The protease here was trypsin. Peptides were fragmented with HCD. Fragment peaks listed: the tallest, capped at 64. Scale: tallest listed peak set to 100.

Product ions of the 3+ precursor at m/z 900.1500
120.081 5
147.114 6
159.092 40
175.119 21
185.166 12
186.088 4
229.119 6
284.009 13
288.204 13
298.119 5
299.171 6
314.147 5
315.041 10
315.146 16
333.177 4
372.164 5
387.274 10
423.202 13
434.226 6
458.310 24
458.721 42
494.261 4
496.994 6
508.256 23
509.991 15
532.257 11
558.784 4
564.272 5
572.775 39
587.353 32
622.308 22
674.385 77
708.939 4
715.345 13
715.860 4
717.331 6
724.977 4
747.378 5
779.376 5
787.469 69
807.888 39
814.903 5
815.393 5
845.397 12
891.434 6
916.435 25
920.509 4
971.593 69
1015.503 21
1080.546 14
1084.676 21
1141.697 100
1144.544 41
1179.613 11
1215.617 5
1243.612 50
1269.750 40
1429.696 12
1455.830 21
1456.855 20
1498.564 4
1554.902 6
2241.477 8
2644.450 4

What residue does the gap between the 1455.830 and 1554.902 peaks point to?
Taking the difference yields 99.072, in agreement with valine (V), residue mass 99.068.

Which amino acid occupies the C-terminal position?
R, that is, arginine.

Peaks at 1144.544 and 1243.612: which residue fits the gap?
The gap equals 99.068 and corresponds to valine (V), which has a residue mass of 99.068.

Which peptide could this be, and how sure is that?
RM(ox)EVGQQAVEVWQGLALLSEAVLR - very high, 99%

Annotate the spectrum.
159.092 imm W; 175.119 y1; 186.088 int(GQ); 229.119 int(EV); 288.204 y2; 299.171 int(QAV); 314.147 int(GQQ); 315.146 int(WQ); 387.274 y3; 423.202 b7²⁺; 458.310 y4; 458.721 b8²⁺; 508.256 b9²⁺; 532.257 b4; 572.775 b10²⁺; 587.353 y5; 622.308 b11²⁺; 674.385 y6; 715.345 b12²⁺; 717.331 b6; 779.376 b13²⁺; 787.469 y7; 807.888 b14²⁺; 845.397 b7; 891.434 b16-NH3²⁺; 916.435 b8; 971.593 y9; 1015.503 b9; 1080.546 b10-CH4SO; 1084.676 y10; 1141.697 y11; 1144.544 b10; 1179.613 b11-CH4SO; 1215.617 a11; 1243.612 b11; 1269.750 y12; 1429.696 b12; 1455.830 y13; 1554.902 y14

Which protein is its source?
Erythropoietin (EPO, P01588), residues 80 to 103.

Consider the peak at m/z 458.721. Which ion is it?
m/z 458.721 is labelled b8²⁺, which refers to the first 8 residues (RMEVGQQA), charge 2+.

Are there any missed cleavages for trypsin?
1: after R1.

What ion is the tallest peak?
m/z 1141.697 corresponds to y11, i.e. the last 11 residues (GLALLSEAVLR), charge 1+.